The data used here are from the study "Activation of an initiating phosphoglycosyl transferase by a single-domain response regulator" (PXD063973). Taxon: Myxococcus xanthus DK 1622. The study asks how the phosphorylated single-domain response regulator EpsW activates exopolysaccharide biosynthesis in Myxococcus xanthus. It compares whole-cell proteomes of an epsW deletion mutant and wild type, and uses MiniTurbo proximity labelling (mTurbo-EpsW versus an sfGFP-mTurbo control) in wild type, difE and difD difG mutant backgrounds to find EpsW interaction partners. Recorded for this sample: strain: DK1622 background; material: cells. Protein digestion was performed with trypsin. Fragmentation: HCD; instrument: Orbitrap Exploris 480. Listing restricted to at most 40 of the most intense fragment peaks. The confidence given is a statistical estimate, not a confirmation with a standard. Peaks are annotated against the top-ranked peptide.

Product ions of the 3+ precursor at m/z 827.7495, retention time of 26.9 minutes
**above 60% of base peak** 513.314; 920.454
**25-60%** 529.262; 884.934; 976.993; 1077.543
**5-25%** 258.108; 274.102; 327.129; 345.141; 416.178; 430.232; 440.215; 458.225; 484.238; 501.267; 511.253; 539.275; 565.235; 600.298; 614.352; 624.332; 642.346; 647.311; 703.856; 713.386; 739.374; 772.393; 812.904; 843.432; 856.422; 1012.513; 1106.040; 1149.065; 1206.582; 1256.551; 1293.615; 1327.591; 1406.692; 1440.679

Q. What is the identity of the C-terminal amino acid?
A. That is arginine (R).

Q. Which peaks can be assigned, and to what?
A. 258.108 (int(GEA)), 274.102 (int(SGE)), 345.141 (int(ASGE)), 430.232 (a5), 440.215 (b5-H2O), 458.225 (b5), 501.267 (a6), 511.253 (b6-H2O), 513.314 (y5), 529.262 (b6), 539.275 (y11^2), 565.235 (int(PHAGSD)), 614.352 (a7), 624.332 (b7-H2O), 642.346 (b7), 647.311 (y13^2), 703.856 (y14^2), 713.386 (b8), 739.374 (y15^2), 772.393 (y8), 812.904 (y16^2), 843.432 (y9), 856.422 (y17^2), 884.934 (y18^2), 920.454 (y19^2), 976.993 (y20^2), 1012.513 (y21^2), 1077.543 (y11), 1149.065 (y24^2), 1206.582 (y12), 1293.615 (y13), 1406.692 (y14)

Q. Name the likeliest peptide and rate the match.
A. LASGEAIAGSFALSEPHAGSDPGALR (prob. 99%)